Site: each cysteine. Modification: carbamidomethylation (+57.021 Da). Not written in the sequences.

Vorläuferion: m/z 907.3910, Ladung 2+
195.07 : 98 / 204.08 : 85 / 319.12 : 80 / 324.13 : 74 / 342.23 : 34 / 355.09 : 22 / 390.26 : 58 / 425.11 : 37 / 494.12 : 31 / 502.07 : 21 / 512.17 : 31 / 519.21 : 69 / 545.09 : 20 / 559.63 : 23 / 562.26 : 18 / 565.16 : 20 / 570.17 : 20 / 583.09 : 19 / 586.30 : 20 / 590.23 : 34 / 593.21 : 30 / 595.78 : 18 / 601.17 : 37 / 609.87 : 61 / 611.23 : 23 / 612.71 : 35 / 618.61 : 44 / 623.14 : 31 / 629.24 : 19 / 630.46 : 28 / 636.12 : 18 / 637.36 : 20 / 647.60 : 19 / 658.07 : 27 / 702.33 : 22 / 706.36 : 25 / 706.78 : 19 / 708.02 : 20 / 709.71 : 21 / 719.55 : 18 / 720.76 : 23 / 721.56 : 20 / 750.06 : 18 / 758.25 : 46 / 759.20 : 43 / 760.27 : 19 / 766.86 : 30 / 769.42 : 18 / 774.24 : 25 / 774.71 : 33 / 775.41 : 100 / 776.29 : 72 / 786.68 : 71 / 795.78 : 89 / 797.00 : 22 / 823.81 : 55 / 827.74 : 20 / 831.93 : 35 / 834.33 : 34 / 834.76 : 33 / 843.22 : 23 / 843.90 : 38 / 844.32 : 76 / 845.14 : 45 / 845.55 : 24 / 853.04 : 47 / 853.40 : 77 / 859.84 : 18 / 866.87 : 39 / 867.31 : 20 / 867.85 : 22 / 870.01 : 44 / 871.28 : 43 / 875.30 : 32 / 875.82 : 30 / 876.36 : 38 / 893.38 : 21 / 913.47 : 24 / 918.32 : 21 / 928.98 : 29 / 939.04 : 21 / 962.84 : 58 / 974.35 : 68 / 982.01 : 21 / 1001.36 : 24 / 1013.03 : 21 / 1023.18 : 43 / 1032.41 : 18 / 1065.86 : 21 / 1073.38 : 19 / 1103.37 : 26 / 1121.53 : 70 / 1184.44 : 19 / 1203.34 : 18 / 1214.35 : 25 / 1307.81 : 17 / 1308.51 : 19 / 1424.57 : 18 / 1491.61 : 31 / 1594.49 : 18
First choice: HGFTSVM[Oxidation]M[Oxidation]DGSLEADGK
Estimated probability: 99%
Elemental formula: C74H116N20O29S2; Calculated monoisotopic mass: 1812.7659 Da; Error: +0.9 ppm; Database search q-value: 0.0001
Explained peaks: 204.08 [y_2 +GK], 319.12 [y_3 +D], 390.26 [y_4 +A], 519.21 [y_5 +E], 593.21 [y_11^2], 195.07 [b_2 +HG], 342.23 [b_3 +F], 629.24 [b_6 +TSV], 1424.57 [b_13], 834.33 [b_16^2 +ADG], 702.33 [y_7-NH3], 324.13 [b_3-H2O], 425.11 [b_4-H2O], 512.17 [b_5-H2O], 611.23 [b_6-H2O], 758.25 [b_7-H2O]

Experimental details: Source species: Trichodesmium erythraeum IMS101. Recorded for this sample: strain: IMS101. Digestion: trypsin. Instrument of acquisition: Orbitrap Fusion. The fragment scans are low resolution (about ±0.5 m/z).